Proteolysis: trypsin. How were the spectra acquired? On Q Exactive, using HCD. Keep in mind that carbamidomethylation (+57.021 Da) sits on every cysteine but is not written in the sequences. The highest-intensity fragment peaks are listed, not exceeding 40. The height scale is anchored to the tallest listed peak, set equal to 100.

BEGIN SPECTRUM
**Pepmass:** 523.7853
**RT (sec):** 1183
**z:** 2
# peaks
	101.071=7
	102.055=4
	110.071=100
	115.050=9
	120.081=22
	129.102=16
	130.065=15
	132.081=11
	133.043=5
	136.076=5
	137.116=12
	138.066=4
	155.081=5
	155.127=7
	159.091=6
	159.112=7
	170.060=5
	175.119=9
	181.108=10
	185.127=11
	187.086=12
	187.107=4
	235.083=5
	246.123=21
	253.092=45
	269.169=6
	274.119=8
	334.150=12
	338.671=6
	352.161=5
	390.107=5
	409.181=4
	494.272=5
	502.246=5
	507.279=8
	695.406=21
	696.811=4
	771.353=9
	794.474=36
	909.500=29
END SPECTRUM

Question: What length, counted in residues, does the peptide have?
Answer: Number of residues: 10.

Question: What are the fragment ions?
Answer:
185.13,y1 +R[Label:13C(6)15N(4)]
695.41,y7
794.47,y8 +V
909.50,y9 +D
253.09,b2 +HD
352.16,b3 +V
409.18,b4 +G
338.67,b7(2+) +LPG
235.08,b2-H2O
334.15,b3-H2O
155.08,int PG
159.11,int VS-CO
187.11,int VS
110.07,imm(H)

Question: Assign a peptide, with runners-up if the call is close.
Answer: HDVGLPGVSR[Label:13C(6)15N(4)]
Certainty: 99%

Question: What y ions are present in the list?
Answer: y1, y7, y8 and y9.